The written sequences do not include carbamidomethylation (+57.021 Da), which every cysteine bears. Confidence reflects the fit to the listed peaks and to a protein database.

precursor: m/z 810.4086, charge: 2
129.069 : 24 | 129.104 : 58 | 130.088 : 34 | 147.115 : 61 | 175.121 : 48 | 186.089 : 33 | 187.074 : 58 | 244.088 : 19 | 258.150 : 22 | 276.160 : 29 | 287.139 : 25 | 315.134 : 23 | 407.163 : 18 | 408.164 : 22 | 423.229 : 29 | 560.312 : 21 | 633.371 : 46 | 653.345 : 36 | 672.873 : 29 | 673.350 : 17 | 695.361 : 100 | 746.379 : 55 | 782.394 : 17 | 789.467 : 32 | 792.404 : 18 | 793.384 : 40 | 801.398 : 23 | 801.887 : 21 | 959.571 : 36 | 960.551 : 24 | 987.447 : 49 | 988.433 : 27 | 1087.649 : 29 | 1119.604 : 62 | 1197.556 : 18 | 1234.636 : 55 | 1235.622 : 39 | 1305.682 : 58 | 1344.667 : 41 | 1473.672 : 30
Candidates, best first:
* GAGEADCGLRPLFEK (99%)
Elemental formula: C69H110N20O23S | Calculated mass: 1618.7773 Da | Error: +15.6 ppm | Backbone bonds with an ion: 11 of 14 | Species: Bos taurus | Precursor neutral mass: 1618.803 Da
Fragment annotation: 147.115 y1, 276.160 y2, 423.229 y3, 633.371 y5, 789.467 y6, 959.571 y8, 1119.604 y9, 560.312 y9^2, 1234.636 y10, 1305.682 y11, 653.345 y11^2, 746.379 y13^2, 129.069 b2, 186.089 b3, 315.134 b4, 987.447 b10, 1344.667 b13, 1473.672 b14, 129.104 y1-H2O, 130.088 y1-NH3, 258.150 y2-H2O, 287.139 a4, 801.398 parent-H2O^2, 801.887 parent-NH3^2, 187.074 internal-GE

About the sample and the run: The biological material was derived from Homo sapiens. The proteins underwent trypsin digestion. MS2 spectra: HCD, acquired on Q Exactive.